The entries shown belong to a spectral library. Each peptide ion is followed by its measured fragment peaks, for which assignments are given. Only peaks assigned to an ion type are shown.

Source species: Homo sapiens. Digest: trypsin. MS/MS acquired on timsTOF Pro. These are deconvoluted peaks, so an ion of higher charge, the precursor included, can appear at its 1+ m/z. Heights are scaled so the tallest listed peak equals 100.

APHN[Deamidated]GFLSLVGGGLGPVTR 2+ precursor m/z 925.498
510.273|1.1 <b10-H2O 2+>
625.268|1.1 <b6>
738.398|1.7 <b16 2+>
756.439|1.6 <y8>
813.458|1.3 <y9>
912.527|3.1 <y10>
1037.550|2.5 <b10>
1207.714|1.6 <y13-H2O>
1225.734|1.0 <y13>
1378.713|2.0 <b15>
1429.833|1.7 <y15>
1681.905|63.1 <y17>
1778.968|5.5 <y18>
1850.002|100.0 <precursor>
Estimated confidence: highly likely

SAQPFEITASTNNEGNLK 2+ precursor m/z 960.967
287.133|13.8 <b3>
374.170|34.6 <internal-PFE>
374.236|9.2 <y3>
431.258|11.0 <y4>
487.252|21.0 <internal-PFEI>
531.256|7.5 <b5>
560.300|10.9 <y5>
588.305|8.2 <internal-PFEIT>
642.285|9.7 <b6-H2O>
659.343|9.4 <internal-PFEITA>
660.303|27.7 <b6>
773.384|30.4 <b7>
788.394|5.5 <y7>
874.431|6.8 <b8>
889.446|14.4 <y8>
927.458|6.0 <b9-H2O>
945.468|7.9 <b9>
976.471|38.7 <y9>
1029.489|3.2 <y10-H2O>
1047.508|24.0 <y10>
1131.536|6.7 <y11-NH3>
1148.559|47.3 <y11>
1261.640|32.3 <y12>
1343.620|2.3 <b13-H2O>
1390.680|11.6 <y13>
1616.786|10.0 <y15-H2O>
1634.807|100.0 <y15>
1744.858|16.6 <y16-H2O>
1762.865|25.6 <y16>
Estimated confidence: almost certain